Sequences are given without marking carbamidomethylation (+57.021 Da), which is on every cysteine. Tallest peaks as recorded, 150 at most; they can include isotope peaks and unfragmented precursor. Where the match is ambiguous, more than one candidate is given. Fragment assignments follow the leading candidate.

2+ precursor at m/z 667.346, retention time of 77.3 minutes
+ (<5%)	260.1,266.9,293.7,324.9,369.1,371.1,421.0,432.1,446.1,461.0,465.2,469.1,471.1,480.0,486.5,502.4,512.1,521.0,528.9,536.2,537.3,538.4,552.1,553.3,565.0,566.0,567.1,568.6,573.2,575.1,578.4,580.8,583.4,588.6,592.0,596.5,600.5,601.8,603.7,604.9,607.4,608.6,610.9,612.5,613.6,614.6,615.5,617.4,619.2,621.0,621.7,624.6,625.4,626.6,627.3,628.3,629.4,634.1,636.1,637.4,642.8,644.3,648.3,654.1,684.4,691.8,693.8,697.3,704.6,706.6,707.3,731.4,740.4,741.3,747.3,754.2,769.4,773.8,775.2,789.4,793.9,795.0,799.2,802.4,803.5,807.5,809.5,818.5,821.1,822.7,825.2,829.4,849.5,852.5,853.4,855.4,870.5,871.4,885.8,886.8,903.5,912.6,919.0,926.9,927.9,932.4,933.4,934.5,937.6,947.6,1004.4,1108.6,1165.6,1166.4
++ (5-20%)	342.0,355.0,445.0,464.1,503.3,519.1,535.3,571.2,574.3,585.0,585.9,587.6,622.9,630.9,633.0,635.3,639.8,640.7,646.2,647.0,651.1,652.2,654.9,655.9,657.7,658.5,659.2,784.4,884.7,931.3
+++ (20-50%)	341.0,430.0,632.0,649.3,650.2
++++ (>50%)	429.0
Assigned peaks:
632.0  y12++
658.5  p-H2O++
535.3  y5
818.5  y8
870.5  b9
947.6  y9
369.1  b4-H2O
536.2  y5 M+1
871.4  b9 M+1
852.5  b9-H2O
Plausible peptides:
1. APSMEALVAGM(+15.99)LK (90%)
Molecular formula: C57H100N14O18S2 | Calculated monoisotopic mass: 1332.6781 Da | Matched intensity: 8% | Cleavages seen: 5 of 12 | Precursor neutral mass: 1332.677 Da | Order taken from the database: P2-M4, A6-V8, G10-K13

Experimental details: Digestion enzyme: trypsin. Fragment ions were generated by CID. Expect fragment mass errors of up to 0.5 m/z.